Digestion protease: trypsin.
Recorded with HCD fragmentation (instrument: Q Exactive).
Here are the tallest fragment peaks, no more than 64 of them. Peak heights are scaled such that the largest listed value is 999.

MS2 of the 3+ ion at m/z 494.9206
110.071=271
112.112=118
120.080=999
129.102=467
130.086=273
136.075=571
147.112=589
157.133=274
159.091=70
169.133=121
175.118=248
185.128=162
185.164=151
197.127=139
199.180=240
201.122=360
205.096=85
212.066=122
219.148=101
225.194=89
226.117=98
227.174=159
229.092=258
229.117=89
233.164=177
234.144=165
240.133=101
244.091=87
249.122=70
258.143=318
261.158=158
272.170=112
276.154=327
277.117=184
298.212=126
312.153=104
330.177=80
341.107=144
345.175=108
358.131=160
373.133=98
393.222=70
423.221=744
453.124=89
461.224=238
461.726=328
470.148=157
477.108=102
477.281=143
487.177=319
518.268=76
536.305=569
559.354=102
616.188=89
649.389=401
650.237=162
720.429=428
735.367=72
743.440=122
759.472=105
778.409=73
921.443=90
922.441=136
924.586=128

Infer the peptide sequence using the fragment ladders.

The precursor at m/z 494.9206, charge 3+, has a neutral mass of 1481.740 Da.

y ladder from the C-terminus, baseline water + proton = 19.018:
y1 147.112: +128.094 = K
y2 276.154: +129.042 = E
y3 423.221: +147.067 = F
y4 536.305: +113.084 = L/I
y5 649.389: +113.084 = L/I
y6 720.429: +71.040 = A
The gap from the last y ion to the whole peptide (MH+) is 762.32, which corresponds to a gap, not read here

b ladder, read from the N-terminal end, beginning with a proton (1.007):
b2 229.092: +228.085 = maybe M + P, or N + N; order not shown
b3 358.131: +129.039 = E
b4 487.177: +129.046 = E
b5 650.237: +163.060 = Y

b 650.237 plus y 720.429 differs from the neutral mass plus two protons by 113.09 = L/I

These steps get as far as {228.085}EEYLALLFEK, leaving the gaps open. Leu and Ile weigh the same, so both are written L.

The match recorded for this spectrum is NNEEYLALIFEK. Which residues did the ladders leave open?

- NN: calculated 228.086, observed 228.085
Its calculated mass is 1481.740 Da, and the precursor gives 1481.740.

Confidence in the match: 0.99
Ions assigned:
  147.112 y1
  276.154 y2
  423.221 y3
  536.305 y4
  649.389 y5
  720.429 y6
  229.092 b2
  358.131 b3
  487.177 b4
  650.237 b5
  129.102 y1-H2O
  130.086 y1-NH3
  258.143 y2-H2O
  212.066 b2-NH3
  341.107 b3-NH3
  470.148 b4-NH3
  157.133 int LA-CO
  185.128 int LA
  199.180 int LI-CO
  227.174 int LI
  233.164 int IF-CO
  244.091 int NE
  249.122 int FE-CO
  261.158 int IF
  277.117 int FE
  298.212 int LAL
  373.133 int NEE
  120.080 immonium F
  136.075 immonium Y